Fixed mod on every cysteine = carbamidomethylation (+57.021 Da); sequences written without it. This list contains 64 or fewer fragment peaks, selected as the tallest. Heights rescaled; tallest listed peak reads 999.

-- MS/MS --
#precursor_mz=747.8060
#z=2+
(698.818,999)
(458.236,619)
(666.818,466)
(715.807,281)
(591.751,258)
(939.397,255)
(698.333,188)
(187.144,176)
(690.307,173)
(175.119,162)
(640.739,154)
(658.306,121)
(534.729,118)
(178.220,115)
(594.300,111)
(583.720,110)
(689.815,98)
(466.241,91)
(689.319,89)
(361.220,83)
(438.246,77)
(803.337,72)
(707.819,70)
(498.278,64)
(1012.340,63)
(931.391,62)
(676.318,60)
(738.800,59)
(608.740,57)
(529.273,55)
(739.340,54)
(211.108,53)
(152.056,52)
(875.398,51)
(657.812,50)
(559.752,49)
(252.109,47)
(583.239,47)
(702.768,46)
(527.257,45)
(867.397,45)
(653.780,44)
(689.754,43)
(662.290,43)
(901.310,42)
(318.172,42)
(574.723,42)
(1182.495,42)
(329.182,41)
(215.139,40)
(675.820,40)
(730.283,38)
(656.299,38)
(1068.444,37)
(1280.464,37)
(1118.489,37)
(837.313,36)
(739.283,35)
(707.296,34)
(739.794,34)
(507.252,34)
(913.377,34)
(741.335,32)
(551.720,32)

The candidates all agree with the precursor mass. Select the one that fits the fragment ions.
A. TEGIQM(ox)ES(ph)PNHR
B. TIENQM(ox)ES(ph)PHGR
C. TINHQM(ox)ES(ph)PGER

C, peptide TINHQM(ox)ES(ph)PGER.

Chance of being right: 99%
Identified fragments: precursor-H3PO4²⁺ (698.818), y4 (458.236), precursor-CH4SO²⁺ (715.807), y10-H3PO4²⁺ (591.751), b8-H3PO4 (939.397), a2 (187.144), y1 (175.119), y10²⁺ (640.739), y9-H3PO4²⁺ (534.729), b5 (594.300), y9²⁺ (583.720), b4 (466.241), a4 (438.246), y7-H3PO4 (803.337), y8-NH3 (1012.340), y8-H3PO4 (931.391), precursor-H2O²⁺ (738.800), y10-CH4SO²⁺ (608.740), internal NH (252.109), y5-H3PO4 (527.257), y7 (901.310), y10-H3PO4 (1182.495), b3 (329.182), b2 (215.139), y6-H3PO4 (656.299), y9-H3PO4 (1068.444), y10 (1280.464), y7-CH4SO (837.313), b6 (741.335), y9-CH4SO²⁺ (551.720)